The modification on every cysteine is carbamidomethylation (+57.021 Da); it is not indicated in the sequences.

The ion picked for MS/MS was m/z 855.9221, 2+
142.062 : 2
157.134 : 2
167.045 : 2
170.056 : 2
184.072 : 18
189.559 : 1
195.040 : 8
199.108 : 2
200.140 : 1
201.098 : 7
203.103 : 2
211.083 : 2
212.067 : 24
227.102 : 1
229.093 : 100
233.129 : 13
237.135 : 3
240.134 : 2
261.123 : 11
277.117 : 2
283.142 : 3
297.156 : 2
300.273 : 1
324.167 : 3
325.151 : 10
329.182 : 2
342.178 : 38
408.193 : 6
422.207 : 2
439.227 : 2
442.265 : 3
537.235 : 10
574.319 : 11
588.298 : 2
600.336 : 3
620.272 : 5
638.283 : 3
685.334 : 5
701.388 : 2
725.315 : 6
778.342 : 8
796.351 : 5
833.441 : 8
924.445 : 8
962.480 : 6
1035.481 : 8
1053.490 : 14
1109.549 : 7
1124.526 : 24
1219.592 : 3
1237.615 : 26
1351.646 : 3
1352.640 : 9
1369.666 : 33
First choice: NNIPYFETSAKEAIN
Conf.: 99%
Lower-ranked matches: none
PTMs: none; Elemental formula: C76H115N19O26; Monoisotopic mass: 1709.8261 Da; Error: +2.1 ppm; Intensity explained: 67%; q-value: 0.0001; Source protein: Ras-related protein Rab-7a (Rab7a, P51150); Organism: Mus musculus
Annotation:
200.14 internal AK
201.10 a(2)+
211.08 b(2)-H2O+
212.07 b(2)-NH3+
229.09 b(2)+
233.13 internal PY-CO
261.12 internal PY
277.12 internal FE
324.17 b(3)-H2O+
325.15 b(3)-NH3+
329.18 internal AKE
342.18 b(3)+
408.19 internal PYF
422.21 b(4)-NH3+
439.23 b(4)+
442.27 internal KEAI
537.24 internal PYFE
574.32 y(5)+
638.28 internal PYFET
685.33 y(12)++
725.32 internal PYFETS
833.44 y(8)+
962.48 y(9)+
1109.55 y(10)+
1351.65 y(12)-H2O+
1352.64 y(12)-NH3+
1369.67 y(12)+

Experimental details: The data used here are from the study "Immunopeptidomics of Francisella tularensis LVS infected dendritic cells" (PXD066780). The peptides went into the measurement without being digested by a protease. Which instrument? Q Exactive.